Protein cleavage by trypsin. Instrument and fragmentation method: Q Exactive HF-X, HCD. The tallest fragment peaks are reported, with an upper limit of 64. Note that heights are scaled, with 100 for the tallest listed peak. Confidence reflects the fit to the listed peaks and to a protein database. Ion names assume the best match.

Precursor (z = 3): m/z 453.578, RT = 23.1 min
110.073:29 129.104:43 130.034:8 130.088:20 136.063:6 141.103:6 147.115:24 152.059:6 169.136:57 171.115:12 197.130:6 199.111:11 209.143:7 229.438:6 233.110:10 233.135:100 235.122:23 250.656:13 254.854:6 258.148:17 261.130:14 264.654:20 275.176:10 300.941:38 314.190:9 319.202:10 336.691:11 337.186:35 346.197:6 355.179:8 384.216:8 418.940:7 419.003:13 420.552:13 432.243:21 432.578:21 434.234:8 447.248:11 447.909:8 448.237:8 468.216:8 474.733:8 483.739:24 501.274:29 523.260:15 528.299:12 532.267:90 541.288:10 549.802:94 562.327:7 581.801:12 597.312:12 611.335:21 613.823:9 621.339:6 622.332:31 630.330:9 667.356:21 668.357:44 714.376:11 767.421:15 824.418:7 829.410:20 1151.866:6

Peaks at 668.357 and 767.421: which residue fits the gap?
It works out to 99.064, which fits valine (V) (residue mass 99.068).

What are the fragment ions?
{"110.07": "Imm-H", "129.10": "y1-H2O", "130.09": "y1-NH3", "147.12": "y1", "197.13": "b2-CH4SO", "233.14": "a2", "258.15": "y2-NH3", "261.13": "b2", "275.18": "y2", "337.19": "b6-H2O²⁺", "384.22": "y7²⁺", "432.24": "parent-CH4SO³⁺", "432.58": "parent-CH4SO³⁺ iso1", "447.91": "parent-NH3³⁺", "501.27": "y9²⁺", "528.30": "b5-CH4SO", "541.29": "y10-NH3²⁺", "549.80": "y10²⁺", "597.31": "y5", "668.36": "y6", "767.42": "y7"}

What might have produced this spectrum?
M(+15.99)LPPHVANAHQK (0.99)